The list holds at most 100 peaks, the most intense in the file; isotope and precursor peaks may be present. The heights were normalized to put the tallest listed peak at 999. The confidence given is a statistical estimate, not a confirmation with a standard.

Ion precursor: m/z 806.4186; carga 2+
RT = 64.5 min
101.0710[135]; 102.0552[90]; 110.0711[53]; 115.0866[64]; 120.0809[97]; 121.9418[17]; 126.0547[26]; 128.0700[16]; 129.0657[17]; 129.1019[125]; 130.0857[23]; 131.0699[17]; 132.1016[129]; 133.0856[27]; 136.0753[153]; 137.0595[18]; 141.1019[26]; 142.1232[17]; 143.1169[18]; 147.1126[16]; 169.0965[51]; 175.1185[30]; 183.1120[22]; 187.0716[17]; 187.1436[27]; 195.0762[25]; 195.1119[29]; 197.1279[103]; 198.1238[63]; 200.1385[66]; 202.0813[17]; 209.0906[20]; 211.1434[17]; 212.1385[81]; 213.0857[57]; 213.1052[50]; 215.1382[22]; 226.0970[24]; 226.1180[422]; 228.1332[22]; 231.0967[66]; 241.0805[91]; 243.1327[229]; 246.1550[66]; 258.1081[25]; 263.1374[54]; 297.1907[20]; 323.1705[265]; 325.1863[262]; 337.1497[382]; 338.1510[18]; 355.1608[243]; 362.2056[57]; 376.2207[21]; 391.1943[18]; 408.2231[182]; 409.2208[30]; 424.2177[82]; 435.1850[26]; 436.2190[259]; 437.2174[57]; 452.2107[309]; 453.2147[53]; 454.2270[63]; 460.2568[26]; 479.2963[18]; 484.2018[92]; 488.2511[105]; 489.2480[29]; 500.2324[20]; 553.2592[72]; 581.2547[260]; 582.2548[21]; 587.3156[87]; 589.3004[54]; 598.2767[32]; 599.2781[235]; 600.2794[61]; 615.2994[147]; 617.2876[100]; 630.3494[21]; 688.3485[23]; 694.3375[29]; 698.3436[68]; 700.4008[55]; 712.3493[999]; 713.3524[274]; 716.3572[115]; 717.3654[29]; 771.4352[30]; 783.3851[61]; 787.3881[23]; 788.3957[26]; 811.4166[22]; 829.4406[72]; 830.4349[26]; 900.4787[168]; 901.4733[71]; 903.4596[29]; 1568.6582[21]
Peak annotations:
101.07 → immonium Q
102.06 → immonium E
110.07 → immonium H
175.12 → y(1)
246.16 → y(2)
488.25 → y(4)
694.34 → y(6)-18
698.34 → b(6)-18
712.35 → y(6)
713.35 → y(6)+i
716.36 → b(6)
717.37 → b(6)+i
783.39 → y(7)
829.44 → b(7)
900.48 → b(8)
ID: KERNSTIASHQNAR - 0.90
Mods: none; Elemental formula: C64H110N26O23; Calculated monoisotopic mass: 1610.8237 Da; Precursor error: -0.7 ppm; Explained intensity: 27%; Protein match: Cytosolic carboxypeptidase 3 (AGBL3, Q8NEM8); Protein's organism: Homo sapiens; Neutral mass: 1610.823 Da; Residues whose order the peaks leave open: K1-T6, S9-H10, Q11-N12

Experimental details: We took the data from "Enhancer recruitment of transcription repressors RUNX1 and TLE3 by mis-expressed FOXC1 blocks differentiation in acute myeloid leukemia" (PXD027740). Sampled organism(s): Homo sapiens. The sample: strain: Fujioka; material: cultured cells, crosslinked nuclear lysate; clinical group: acute myeloid leukemia; treatment: FOXC1 antibody pull-down; extract: RIME immunoprecipitate. Digest: trypsin. Spectra from Q Exactive, fragmentation method HCD.